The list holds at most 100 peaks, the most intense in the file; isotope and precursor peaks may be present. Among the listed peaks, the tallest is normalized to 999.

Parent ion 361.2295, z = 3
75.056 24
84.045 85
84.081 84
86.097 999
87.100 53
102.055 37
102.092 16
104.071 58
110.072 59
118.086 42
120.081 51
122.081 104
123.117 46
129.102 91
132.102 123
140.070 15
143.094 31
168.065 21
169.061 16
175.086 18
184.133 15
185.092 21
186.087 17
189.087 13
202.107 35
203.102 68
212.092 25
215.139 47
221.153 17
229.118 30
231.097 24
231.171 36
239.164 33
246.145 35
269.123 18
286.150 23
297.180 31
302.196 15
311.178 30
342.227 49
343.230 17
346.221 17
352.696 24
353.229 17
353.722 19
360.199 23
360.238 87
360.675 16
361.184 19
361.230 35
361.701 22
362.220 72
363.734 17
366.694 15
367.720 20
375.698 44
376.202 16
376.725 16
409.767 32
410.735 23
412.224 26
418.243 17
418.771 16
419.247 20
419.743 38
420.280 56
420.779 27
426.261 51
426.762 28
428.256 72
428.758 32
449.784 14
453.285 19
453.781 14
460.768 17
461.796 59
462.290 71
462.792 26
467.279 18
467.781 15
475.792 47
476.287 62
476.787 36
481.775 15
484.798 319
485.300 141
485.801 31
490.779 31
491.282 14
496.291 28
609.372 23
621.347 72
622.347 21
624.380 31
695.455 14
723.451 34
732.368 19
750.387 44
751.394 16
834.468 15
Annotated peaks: 132.102: y(1) | 246.145: y(2) | 342.227: y(6)^2 | 420.280: y(7)^2 | 484.798: y(8)^2 | 496.291: b(4) | 609.372: b(5) | 418.771: b(7)^2 | 475.792: b(8)^2 | 229.118: y(2)-NH3 | 476.287: y(8)-NH3^2 | 409.767: b(7)-H2O^2 | 467.279: b(8)-NH3^2 | 215.139: a(2) | 361.230: precursor^3 | 286.150: internal-ER | 84.045: imm E-H2O | 84.081: imm K-NH3 | 86.097: imm L/I | 102.055: imm E | 87.100: imm L/I isotope | 420.779: y(7)^2 isotope | 467.781: b(8)-NH3^2 isotope | 476.787: y(8)-NH3^2 isotope | 485.300: y(8)^2 isotope | 485.801: y(8)^2 2nd isotope
Peptide: LERPIKVNL (prob. 99%)
Formula: C49H88N14O13; Precursor error: +1.1 ppm; Explained intensity: 52%; From protein: Large neutral amino acids transporter small subunit 1 (SLC7A5, Q01650); Organism: Homo sapiens

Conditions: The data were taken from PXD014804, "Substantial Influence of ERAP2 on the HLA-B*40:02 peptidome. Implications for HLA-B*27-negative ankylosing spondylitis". Derived from Homo sapiens. Conditions of this sample: strain: HMy2.C1R transfected with HLA-B*40:02; material: B lymphoblastoid cells; extract: HLA class I-bound peptides (W6/32 immunoaffinity, acid elution). Digestion enzyme: none used. Mass spectrometer: Q Exactive. Fragmentation method: HCD.